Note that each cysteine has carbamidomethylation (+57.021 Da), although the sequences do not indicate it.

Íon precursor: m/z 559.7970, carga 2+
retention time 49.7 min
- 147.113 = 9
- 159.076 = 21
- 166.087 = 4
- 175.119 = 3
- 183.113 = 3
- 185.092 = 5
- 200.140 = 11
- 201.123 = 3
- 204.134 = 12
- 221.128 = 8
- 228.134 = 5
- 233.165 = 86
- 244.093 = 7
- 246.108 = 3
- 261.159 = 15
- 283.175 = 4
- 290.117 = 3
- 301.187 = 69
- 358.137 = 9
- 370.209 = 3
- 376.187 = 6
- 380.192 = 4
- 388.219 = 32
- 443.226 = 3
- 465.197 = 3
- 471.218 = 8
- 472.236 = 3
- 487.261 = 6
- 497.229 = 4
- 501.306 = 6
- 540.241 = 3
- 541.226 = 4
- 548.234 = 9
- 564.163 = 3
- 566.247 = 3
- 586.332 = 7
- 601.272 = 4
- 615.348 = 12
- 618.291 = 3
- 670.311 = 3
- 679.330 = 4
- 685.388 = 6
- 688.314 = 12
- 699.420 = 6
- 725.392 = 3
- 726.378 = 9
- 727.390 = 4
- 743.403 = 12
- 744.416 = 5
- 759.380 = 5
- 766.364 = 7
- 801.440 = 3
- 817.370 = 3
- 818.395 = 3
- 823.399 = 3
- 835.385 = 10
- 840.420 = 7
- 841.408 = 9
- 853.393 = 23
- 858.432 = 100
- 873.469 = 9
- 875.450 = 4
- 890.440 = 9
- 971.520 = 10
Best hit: FIDQNLSPGK (0.99)
Bonds covered: 9 of 9
Taxon: Homo sapiens
Precursor neutral mass: 1117.579 Da
Stretches of unproven order: none
Interpreted peaks:
- y1, 147.113
- internal LS-H2O, 183.113
- internal SP, 185.092
- internal NL-CO, 200.140
- internal LS, 201.123
- y2, 204.134
- internal NL, 228.134
- a2, 233.165
- internal DQ, 244.093
- b2, 261.159
- y3-H2O, 283.175
- y3, 301.187
- internal DQN, 358.137
- y4-H2O, 370.209
- b3, 376.187
- y4, 388.219
- internal QNLS, 443.226
- internal IDQN, 471.218
- y5, 501.306
- y6, 615.348
- b5, 618.291
- y7-H2O, 725.392
- y7-NH3, 726.378
- y7, 743.403
- y8-H2O, 840.420
- y8-NH3, 841.408
- y8, 858.432
- y9, 971.520

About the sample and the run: The biological material was derived from Homo sapiens. Recorded for this sample: strain: NB4; material: cells; medium: RPMI-1640; method: label-free nanoLC-MS/MS, Q Exactive, Top10 HCD. Dissociation method: HCD.